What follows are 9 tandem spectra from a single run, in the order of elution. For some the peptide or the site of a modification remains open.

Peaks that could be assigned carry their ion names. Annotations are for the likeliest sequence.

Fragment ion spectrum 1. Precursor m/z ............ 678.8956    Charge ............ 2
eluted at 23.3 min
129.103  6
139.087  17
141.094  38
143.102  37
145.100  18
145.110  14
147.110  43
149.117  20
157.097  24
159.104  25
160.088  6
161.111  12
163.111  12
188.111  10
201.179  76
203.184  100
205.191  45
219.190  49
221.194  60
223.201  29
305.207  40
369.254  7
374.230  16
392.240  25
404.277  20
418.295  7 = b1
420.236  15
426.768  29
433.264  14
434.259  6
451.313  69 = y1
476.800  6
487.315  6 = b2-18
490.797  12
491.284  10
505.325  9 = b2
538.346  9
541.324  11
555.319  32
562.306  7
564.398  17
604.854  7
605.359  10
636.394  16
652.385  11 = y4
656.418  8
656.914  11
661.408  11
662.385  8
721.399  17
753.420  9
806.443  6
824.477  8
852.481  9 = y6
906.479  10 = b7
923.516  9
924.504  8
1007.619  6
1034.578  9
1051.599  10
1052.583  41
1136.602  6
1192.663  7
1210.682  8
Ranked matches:
#1 [iTRAQ8plex]-LSEASGGK[iTRAQ8plex] [very weak, 30%]
#2 [iTRAQ8plex]-LSENASK[iTRAQ8plex] [very weak, 10%]
More than one peptide fits the precursor and some of the fragments.
Observed mass: 1355.777 Da

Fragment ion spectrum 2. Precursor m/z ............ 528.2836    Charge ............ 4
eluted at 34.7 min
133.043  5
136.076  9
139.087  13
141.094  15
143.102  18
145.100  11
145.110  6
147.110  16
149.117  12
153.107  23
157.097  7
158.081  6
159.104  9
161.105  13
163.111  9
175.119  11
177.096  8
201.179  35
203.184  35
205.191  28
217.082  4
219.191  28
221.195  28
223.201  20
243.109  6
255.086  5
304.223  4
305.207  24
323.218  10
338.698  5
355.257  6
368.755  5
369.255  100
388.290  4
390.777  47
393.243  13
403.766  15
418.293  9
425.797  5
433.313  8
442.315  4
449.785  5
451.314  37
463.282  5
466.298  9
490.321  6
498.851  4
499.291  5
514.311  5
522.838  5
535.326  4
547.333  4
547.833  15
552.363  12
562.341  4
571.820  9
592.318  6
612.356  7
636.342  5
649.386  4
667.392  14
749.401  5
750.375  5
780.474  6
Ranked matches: no reliable match
Observed mass: 2109.105 Da

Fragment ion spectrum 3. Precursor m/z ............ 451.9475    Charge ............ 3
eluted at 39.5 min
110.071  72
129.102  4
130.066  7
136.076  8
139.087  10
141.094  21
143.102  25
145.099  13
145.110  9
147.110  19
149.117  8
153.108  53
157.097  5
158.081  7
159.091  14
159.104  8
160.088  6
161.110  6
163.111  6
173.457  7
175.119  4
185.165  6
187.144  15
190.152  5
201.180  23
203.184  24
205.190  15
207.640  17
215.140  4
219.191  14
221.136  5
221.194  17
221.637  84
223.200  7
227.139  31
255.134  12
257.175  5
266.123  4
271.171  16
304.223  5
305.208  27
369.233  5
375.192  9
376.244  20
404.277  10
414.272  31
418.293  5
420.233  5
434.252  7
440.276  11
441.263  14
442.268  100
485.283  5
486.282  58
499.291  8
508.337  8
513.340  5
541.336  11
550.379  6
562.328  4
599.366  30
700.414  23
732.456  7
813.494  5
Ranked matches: unknown
Observed mass: 1352.821 Da

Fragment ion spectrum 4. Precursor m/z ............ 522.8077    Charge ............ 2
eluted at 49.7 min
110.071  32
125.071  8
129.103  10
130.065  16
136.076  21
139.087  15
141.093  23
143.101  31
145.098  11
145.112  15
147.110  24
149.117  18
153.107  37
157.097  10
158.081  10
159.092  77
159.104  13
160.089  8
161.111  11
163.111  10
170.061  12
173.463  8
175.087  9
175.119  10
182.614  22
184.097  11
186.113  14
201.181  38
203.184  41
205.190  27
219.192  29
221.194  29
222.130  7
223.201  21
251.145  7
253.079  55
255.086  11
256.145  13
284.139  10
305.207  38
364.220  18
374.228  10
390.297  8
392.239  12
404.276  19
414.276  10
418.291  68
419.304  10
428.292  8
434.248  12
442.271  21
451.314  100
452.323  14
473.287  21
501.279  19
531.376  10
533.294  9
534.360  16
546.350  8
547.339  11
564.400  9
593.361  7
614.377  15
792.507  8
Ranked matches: not identified
Observed mass: 1043.601 Da

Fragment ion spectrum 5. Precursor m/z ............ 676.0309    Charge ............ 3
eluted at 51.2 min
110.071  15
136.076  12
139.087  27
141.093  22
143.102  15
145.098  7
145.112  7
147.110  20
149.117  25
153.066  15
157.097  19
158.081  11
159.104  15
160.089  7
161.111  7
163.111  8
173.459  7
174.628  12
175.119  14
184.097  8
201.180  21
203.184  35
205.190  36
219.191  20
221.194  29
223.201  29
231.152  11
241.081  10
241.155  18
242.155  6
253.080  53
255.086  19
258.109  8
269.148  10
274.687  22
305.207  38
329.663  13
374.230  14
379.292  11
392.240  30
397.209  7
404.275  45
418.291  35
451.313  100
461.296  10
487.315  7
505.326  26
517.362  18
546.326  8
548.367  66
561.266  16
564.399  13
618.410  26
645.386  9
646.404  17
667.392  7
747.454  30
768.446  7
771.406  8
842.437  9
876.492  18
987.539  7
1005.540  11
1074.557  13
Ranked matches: not identified
Observed mass: 2025.071 Da

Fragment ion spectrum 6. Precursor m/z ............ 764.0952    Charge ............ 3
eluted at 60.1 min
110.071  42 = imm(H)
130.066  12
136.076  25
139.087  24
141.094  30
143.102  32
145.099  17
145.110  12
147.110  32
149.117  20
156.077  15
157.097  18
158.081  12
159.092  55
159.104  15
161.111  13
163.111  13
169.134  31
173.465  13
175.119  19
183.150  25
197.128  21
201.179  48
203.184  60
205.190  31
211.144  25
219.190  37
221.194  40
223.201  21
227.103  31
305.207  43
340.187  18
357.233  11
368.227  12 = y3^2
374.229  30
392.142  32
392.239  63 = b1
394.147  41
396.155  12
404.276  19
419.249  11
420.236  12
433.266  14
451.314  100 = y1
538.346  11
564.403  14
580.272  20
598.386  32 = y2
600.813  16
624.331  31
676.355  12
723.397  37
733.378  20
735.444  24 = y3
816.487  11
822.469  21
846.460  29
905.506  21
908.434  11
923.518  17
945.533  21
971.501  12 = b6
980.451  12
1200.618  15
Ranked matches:
#1 [iTRAQ8plex]-SPPQEQINMLLHFK[iTRAQ8plex] [weak, 45%]
Observed mass: 2289.264 Da

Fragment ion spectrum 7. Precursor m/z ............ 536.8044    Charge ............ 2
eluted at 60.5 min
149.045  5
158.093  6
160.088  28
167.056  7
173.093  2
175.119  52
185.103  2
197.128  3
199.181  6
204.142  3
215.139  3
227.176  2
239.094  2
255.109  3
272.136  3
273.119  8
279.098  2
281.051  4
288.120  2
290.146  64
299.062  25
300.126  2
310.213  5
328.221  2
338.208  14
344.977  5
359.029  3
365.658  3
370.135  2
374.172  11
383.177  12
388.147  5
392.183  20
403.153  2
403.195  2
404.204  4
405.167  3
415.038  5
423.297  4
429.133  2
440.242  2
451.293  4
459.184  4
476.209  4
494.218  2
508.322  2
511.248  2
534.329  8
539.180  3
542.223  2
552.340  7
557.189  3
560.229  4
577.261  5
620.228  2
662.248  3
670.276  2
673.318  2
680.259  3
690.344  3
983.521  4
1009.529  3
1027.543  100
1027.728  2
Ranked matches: no confident match
Observed mass: 1071.594 Da

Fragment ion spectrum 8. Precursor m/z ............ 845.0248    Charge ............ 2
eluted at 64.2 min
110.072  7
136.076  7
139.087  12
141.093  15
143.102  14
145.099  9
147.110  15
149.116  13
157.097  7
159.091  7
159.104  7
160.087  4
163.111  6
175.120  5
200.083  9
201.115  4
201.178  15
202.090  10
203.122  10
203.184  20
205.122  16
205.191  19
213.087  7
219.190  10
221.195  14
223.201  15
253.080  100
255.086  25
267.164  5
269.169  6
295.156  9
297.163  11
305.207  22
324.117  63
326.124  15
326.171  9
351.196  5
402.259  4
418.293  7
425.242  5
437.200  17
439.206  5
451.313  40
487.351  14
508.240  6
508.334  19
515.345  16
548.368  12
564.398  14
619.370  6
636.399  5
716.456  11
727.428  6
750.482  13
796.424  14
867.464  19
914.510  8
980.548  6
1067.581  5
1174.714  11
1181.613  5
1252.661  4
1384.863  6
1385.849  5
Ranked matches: unknown
Observed mass: 1688.035 Da

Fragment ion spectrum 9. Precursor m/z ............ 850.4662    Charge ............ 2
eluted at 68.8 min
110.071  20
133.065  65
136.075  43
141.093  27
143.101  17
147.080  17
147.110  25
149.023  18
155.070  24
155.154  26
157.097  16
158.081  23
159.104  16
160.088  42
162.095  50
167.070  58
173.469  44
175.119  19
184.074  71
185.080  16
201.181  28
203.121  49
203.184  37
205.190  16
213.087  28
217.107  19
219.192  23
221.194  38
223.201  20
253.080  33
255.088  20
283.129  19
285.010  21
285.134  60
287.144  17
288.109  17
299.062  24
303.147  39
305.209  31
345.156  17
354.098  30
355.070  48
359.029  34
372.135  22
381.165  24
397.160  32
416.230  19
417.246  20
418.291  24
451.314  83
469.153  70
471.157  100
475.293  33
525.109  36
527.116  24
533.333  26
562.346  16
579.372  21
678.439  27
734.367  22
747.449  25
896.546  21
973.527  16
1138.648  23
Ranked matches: unidentified
Observed mass: 1698.918 Da

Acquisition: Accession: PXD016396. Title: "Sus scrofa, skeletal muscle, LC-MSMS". The sample under study is from Sus scrofa domesticus. Weaned piglets were fed a control diet (1.31% lysine), a lysine-deficient diet (0.83%), or a lysine-deficient diet followed by rescue with the control level, to test whether satellite cells and the mTORC1 pathway mediate lysine-driven muscle growth. Longissimus dorsi muscle from day 28 was analysed by 8-plex iTRAQ proteomics, with the three diet groups multiplexed in each run. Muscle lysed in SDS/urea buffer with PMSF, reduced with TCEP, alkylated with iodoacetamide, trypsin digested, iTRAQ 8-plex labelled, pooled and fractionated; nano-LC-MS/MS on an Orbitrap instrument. Sample conditions: run type: fraction series; strain: Duroc x Landrace x Large White crossbred; material: longissimus dorsi skeletal muscle; multiplexed diets: control (1.31% lysine), lysine deficiency (0.83% lysine), lysine rescue, pooled reference; fraction: 8. Cleavage enzyme: trypsin. Fragment spectra were generated by HCD and measured on Orbitrap Fusion.